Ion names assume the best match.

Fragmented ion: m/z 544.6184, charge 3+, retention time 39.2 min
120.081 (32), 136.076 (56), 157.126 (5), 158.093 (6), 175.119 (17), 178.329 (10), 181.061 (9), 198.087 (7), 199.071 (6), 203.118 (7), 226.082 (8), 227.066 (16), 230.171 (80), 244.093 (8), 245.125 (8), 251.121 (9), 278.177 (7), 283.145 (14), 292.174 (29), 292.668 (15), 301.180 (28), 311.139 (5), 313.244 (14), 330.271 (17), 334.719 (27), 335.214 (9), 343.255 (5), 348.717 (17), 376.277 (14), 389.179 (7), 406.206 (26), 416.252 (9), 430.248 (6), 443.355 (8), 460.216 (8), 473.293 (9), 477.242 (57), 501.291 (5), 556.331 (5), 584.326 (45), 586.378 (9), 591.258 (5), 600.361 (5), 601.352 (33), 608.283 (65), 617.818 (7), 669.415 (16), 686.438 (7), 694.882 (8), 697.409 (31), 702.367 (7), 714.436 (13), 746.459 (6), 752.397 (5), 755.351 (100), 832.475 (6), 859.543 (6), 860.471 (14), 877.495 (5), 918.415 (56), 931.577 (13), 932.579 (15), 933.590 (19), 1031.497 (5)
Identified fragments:
175.12  y1
406.21  y4
477.24  y5
608.28  y6
755.35  y7
918.42  y8
1031.50  y9
694.88  y10²⁺
752.40  y11²⁺
244.09  b2
601.35  b3
301.18  b3²⁺
714.44  b4
877.50  b5
158.09  y1-NH3
245.13  y2-NH3
389.18  y4-NH3
460.22  y5-NH3
591.26  y6-NH3
226.08  b2-H2O
227.07  b2-NH3
584.33  b3-NH3
292.17  b3-H2O²⁺
292.67  b3-NH3²⁺
697.41  b4-NH3
348.72  b4-H2O²⁺
860.47  b5-NH3
430.25  b5-H2O²⁺
686.44  a4
283.15  internal YF-CO
311.14  internal YF
473.29  internal DK(tmt)
586.38  internal DK(tmt)I
120.08  Imm-F
136.08  Imm-Y
230.17  tag ion
Sequence: QDK(tmt)IYFMAGSSR, probability 99%
Formula: C69[13C]4H115N18[15N]O21S
Calculated monoisotopic mass: 1630.8340 Da
Precursor error: -0.4 ppm
Explained intensity: 76%
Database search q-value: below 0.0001
Measured neutral mass: 1630.833 Da
Order not shown by the fragments: G9-S11

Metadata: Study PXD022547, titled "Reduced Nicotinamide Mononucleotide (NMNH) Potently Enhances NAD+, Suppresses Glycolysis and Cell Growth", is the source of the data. Sample species: Homo sapiens. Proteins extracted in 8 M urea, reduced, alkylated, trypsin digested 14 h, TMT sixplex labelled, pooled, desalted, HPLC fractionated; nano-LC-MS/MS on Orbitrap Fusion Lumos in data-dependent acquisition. Experimental condition: material: cultured cells. enzyme=trypsin. Acquisition details: instrument Orbitrap Fusion Lumos, fragmentation HCD.